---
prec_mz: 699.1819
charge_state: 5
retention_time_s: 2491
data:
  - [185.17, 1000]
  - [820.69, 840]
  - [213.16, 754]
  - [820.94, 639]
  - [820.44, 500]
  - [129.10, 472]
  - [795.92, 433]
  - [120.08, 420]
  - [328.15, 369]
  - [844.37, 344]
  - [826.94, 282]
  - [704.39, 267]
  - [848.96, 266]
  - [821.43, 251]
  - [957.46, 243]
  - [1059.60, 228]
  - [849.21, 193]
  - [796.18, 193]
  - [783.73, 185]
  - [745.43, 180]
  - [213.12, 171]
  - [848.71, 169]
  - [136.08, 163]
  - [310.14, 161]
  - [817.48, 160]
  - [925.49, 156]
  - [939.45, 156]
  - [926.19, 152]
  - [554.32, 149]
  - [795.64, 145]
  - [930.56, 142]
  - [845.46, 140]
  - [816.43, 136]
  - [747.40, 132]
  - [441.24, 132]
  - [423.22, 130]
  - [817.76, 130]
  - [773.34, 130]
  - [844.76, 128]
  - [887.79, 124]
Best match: VLVYNKIEFFETNLKPEHMVELINSIKDK via the M+1 peak (70%) or VLVYN(deam)KIEFFETNLKPEHMVELINSIKDK (5%) or VLVYNKIEFFETN(deam)LKPEHMVELINSIKDK (5%) or VLVYNKLEFFETN(deam)LKPEHMVELINSIKDK (5%)
Protein match: Aspartyl/glutamyl-tRNA(Asn/Gln) amidotransferase subunit B (gatB, P61350); Protein positions: 344-372; Protein's organism: Methanococcus maripaludis
Fragment annotation, assuming the first: y6 = 704.39, y7 = 817.48, y8 = 930.56, y9 = 1059.60, y14++ = 826.94, y22+++ = 887.79, y23+++ = 925.49, b2 = 213.16, y1-H2O = 129.10, a2 = 185.17, imm. F = 120.08, imm. Y = 136.08

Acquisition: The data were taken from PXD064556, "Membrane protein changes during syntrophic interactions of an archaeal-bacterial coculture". Species listed for the study: Nitratidesulfovibrio vulgaris str. Hildenborough and Methanococcus maripaludis S2. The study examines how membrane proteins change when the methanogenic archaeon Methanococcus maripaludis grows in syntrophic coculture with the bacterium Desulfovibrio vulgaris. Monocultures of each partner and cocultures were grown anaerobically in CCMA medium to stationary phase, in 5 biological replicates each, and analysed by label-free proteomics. Digested with trypsin. Instrument and fragmentation method: Orbitrap Exploris 480, HCD.